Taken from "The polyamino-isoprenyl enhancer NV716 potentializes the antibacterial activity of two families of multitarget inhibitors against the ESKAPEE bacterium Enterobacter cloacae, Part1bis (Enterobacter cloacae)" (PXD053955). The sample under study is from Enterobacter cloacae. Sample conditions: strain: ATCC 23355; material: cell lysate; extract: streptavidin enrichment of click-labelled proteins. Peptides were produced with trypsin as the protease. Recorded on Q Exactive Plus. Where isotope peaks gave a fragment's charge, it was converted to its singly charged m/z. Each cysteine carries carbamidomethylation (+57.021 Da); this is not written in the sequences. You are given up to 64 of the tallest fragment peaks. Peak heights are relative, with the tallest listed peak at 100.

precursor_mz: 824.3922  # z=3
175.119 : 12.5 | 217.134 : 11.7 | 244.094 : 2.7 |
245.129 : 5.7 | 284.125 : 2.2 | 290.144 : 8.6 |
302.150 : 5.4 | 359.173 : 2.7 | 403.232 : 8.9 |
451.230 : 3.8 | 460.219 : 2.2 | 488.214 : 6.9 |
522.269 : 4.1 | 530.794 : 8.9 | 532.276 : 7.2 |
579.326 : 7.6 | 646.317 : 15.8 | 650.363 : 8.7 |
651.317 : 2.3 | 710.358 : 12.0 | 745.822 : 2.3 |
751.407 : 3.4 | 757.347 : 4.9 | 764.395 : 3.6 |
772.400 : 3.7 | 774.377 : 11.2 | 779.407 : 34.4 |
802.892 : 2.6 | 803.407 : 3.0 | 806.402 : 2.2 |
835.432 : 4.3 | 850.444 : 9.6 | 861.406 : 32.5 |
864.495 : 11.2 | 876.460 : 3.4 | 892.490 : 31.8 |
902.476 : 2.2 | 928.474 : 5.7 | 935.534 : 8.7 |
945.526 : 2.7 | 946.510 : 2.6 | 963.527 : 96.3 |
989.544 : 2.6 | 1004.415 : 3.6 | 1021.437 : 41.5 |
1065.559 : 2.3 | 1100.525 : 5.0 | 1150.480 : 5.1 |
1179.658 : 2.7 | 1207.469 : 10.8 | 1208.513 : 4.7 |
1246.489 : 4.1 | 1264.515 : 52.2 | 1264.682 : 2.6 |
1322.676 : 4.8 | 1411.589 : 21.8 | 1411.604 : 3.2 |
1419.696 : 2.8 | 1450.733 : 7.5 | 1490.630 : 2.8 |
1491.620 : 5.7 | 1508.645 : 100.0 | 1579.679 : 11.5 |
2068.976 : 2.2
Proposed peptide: KAELHAEIAPFGGECSQNEIDR (confident)
Chemical formula: C104H163N31O37S
Calculated mass: 2470.1547 Da
Backbone bonds with an ion: 17 of 21
Assigned peaks: 1508.645 is y13, 963.527 is b9, 1264.515 is y11, 1021.437 is y8, 779.407 is b7, 861.406 is y7, 892.490 is b8, 1411.589 is y12, 646.317 is y5, 175.119 is y1, 217.134 is internal-PF-CO, 1579.679 is y14, 774.377 is y6, 864.495 is a8, 403.232 is y3, 530.794 is b10(2+), 650.363 is b6, 935.534 is a9, 290.144 is y2, 579.326 is b5, 1450.733 is b14, 532.276 is y4, 488.214 is internal-PFGGE, 1491.620 is y13-NH3, 245.129 is internal-PF, 302.150 is internal-PFG, 1150.480 is y9, 757.347 is y6-NH3, 451.230 is internal-AELH, 1004.415 is y8-NH3, 751.407 is a7, 1490.630 is y13-H2O, 945.526 is b9-H2O, 244.094 is internal-NE, 359.173 is internal-PFGG, 946.510 is b9-NH3, 1264.682 is b12, 745.822 is y13-H2O(2+)